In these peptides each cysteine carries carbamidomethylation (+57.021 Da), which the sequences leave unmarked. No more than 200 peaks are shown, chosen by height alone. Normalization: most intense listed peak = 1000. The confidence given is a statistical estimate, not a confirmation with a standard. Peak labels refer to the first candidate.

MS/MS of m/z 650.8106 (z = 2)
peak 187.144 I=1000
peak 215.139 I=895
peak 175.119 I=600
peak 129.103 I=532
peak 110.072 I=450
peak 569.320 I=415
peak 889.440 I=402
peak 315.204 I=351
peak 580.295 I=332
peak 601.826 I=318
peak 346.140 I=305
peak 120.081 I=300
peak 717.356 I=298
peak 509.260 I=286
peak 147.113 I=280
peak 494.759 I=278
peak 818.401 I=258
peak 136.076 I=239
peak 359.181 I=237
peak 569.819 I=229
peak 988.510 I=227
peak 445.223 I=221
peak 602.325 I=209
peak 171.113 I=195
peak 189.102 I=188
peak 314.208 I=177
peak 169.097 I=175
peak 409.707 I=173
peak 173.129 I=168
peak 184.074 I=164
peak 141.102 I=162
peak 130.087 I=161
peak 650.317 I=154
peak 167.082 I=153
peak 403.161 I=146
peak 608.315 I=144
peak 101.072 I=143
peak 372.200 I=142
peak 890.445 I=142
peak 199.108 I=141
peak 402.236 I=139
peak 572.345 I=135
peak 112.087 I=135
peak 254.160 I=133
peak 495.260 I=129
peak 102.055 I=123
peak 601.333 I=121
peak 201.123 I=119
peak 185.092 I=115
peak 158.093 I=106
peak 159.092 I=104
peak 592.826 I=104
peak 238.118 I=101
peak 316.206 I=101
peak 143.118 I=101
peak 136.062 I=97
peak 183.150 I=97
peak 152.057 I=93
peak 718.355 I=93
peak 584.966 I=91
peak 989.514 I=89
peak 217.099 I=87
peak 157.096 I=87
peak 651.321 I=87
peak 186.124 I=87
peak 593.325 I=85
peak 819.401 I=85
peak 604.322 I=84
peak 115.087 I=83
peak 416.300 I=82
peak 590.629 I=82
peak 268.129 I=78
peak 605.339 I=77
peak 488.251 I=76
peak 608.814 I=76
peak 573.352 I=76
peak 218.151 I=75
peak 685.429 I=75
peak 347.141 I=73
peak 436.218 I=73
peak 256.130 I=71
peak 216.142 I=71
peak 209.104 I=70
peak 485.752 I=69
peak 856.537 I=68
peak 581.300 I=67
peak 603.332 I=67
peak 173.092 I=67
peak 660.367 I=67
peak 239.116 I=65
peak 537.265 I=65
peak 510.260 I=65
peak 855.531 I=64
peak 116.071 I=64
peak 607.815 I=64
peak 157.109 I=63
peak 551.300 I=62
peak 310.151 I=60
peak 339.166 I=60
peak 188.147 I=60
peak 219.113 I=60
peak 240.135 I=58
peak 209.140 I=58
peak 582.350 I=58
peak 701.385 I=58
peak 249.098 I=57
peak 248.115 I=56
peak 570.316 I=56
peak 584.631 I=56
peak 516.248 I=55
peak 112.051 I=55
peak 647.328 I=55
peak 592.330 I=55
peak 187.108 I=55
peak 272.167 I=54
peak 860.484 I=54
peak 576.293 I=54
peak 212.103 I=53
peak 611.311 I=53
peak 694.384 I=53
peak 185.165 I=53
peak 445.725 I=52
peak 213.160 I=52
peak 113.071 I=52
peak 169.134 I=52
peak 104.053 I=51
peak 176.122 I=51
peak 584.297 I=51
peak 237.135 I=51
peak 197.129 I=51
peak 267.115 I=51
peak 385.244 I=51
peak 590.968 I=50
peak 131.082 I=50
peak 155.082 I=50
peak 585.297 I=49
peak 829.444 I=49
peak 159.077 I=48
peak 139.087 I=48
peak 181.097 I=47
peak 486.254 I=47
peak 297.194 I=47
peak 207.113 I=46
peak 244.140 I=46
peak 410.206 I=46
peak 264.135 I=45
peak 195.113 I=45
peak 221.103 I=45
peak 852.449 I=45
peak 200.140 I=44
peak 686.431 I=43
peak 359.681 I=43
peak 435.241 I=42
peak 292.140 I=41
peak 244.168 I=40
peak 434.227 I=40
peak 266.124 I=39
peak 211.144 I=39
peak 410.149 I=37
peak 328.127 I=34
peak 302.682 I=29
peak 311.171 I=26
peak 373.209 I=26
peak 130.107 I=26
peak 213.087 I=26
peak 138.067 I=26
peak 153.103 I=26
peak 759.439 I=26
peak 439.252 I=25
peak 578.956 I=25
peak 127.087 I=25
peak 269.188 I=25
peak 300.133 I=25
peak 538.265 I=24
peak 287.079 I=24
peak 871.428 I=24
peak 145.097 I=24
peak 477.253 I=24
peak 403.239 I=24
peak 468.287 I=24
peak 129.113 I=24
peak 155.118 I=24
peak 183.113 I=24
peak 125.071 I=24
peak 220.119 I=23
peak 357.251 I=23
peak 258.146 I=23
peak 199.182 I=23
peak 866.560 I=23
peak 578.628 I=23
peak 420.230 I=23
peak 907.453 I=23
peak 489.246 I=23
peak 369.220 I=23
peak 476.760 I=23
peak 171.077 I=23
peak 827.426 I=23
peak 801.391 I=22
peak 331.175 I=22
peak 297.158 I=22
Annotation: y1 +R at 175.119 | b2 +TL at 215.139 | b3 +V at 314.208 | b4 +A at 385.244 | b7 +THA at 694.384 | y1-H2O at 157.109 | y1-NH3 at 158.093 | y2-H3PO4 at 244.140 | y3-H3PO4 at 372.200 | y4-H3PO4 at 509.260 | y5-H3PO4 at 580.295 | y6-H3PO4 at 717.356 | y6-H3PO4²⁺ at 359.181 | y7-H3PO4 at 818.401 | y7-H3PO4²⁺ at 409.707 | y8-H3PO4 at 889.440 | y8-H3PO4²⁺ at 445.223 | y9-H3PO4 at 988.510 | y9-H3PO4²⁺ at 494.759 | y10-H3PO4²⁺ at 551.300 | b2-H2O at 197.129 | b5-H2O at 468.287 | b6-H2O at 605.339 | a2 at 187.144 | a4 at 357.251 | prec-H3PO4²⁺ at 601.826 | VA-CO internal at 143.118 | AT-CO internal at 145.097 | AT-H2O internal at 155.082 | VA internal at 171.113 | AT internal at 173.092 | LV-CO internal at 185.165 | HA internal at 209.104 | LV internal at 213.160 | TH-H2O internal at 221.103 | TH internal at 239.116 | HQ internal at 266.124 | ATH-H2O internal at 292.140 | ATH internal at 310.151 | Q immonium at 101.072 | H immonium at 110.072 | R-NH3 immonium at 112.087 | R immonium at 129.113 | y1 iso1 at 176.122 | a2 iso1 at 188.147 | b2 iso1 at 216.142 | y6-H3PO4²⁺ iso1 at 359.681 | y3-H3PO4 iso1 at 373.209 | y7-H3PO4²⁺ iso1 at 410.206 | y8-H3PO4²⁺ iso1 at 445.725 | y9-H3PO4²⁺ iso1 at 495.260 | y4-H3PO4 iso1 at 510.260 | y5-H3PO4 iso1 at 581.300 | prec-H3PO4²⁺ iso1 at 602.325 | y6-H3PO4 iso1 at 718.355 | y7-H3PO4 iso1 at 819.401 | y8-H3PO4 iso1 at 890.445 | y9-H3PO4 iso1 at 989.514
Best candidate: TLVATHAHQS(ph)R, confident, 99%
Modifications: phosphorylation on S10; Molecular formula: C51H86N19O19P; Monoisotopic mass: 1299.6085 Da; Error: -1.4 ppm; Share of listed intensity explained: 45%; Measured neutral mass: 1299.607 Da

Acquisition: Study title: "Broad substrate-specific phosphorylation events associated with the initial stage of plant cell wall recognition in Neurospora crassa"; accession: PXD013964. Sample: Neurospora crassa. Acquisition was done on Q Exactive.